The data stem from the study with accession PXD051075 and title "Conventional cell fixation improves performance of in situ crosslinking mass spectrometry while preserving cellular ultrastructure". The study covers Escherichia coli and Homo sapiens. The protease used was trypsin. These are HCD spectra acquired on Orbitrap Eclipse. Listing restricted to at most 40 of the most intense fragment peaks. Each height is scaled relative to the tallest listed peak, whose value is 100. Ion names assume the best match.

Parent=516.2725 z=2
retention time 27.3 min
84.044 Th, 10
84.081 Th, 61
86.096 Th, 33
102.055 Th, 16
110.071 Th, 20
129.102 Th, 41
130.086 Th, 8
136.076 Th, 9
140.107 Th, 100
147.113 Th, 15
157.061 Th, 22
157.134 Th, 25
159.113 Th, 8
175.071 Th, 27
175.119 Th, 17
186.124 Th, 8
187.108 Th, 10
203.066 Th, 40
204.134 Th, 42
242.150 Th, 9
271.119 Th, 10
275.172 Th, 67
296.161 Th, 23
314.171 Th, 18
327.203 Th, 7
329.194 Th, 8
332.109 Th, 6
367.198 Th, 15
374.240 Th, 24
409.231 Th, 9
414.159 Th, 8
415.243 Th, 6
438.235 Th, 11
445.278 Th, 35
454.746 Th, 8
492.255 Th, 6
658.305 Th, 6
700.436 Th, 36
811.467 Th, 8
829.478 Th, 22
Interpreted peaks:
84.044 → E-H2O immonium
84.081 → K-NH3 immonium
102.055 → E immonium
129.102 → y1-H2O
130.086 → y1-NH3
147.113 → y1
175.071 → a2
186.124 → y2-H2O
187.108 → y2-NH3
203.066 → b2
204.134 → y2
242.150 → int. AAV
275.172 → y3
296.161 → int. EK[+56.0262]-H2O
314.171 → int. EK[+56.0262]
327.203 → int. K[+56.0262]AA
332.109 → b3
374.240 → y4
415.243 → y8(2+)
445.278 → y5
658.305 → b6
700.436 → y7
811.467 → y8-H2O
829.478 → y8
Sequences that fit:
* SDEK[+56.0262]AAVAGK, strong
Modified residues: propionylation on K4
Monoisotopic mass: 1030.5295 Da
Precursor error: +0.9 ppm
Source protein: Large ribosomal subunit protein uL4 (RPL4, P36578)
Position in protein: 365-374
Organism: Homo sapiens